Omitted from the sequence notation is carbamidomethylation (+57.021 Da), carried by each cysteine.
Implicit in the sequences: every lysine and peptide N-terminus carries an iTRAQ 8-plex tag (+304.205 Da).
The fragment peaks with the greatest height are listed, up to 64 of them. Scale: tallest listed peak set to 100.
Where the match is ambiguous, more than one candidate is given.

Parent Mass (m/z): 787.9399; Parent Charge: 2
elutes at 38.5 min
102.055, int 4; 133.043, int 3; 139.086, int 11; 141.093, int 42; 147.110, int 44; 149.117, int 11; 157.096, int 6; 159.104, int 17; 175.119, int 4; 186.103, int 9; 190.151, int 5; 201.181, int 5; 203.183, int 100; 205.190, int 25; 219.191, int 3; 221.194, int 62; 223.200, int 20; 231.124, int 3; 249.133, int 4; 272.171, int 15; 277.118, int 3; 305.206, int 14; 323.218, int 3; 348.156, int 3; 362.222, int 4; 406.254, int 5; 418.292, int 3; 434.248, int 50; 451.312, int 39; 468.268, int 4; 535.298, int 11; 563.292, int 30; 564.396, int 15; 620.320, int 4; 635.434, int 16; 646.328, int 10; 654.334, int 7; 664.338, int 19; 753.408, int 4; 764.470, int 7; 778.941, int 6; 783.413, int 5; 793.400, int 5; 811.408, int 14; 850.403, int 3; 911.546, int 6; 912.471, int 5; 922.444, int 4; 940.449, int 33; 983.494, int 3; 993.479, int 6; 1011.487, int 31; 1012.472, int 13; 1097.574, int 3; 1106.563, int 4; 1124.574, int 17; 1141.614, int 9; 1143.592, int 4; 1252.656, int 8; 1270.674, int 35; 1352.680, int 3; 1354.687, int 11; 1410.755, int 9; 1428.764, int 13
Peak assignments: 451.312: y1+, 564.396: y2+, 635.434: y3+, 764.470: y4+, 911.546: y5+, 1141.614: y7+, 434.248: b1+, 563.292: b2+, 664.338: b3+, 811.408: b4+, 940.449: b5+, 1011.487: b6+, 1124.574: b7+, 646.328: b3-H2O+, 793.400: b4-H2O+, 922.444: b5-H2O+, 993.479: b6-H2O+, 1106.563: b7-H2O+, 406.254: a1+, 535.298: a2+, 783.413: a4+, 983.494: a6+, 778.941: precursor-H2O++, 102.055: Imm-E
Likeliest peptide: EETFEALK (very high)
Elemental formula: C57[13C]14H115N15[15N]2O22; Calculated monoisotopic mass: 1573.8813 Da; Mass error: -10.2 ppm; Matched intensity: 39%; Cleavages seen: 7 of 7; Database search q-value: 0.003

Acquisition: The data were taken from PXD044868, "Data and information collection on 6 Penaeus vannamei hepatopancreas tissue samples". Sample source (organism): Penaeus vannamei. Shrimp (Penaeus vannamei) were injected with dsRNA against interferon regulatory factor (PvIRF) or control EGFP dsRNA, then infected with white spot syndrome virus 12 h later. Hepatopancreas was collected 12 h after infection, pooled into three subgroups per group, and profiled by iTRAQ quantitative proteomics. Conditions of this sample: material: hepatopancreas; treatment: white spot syndrome virus infection; time: 12 h post infection. The digesting enzyme was trypsin. Tandem mass spectra were obtained on Q Exactive HF.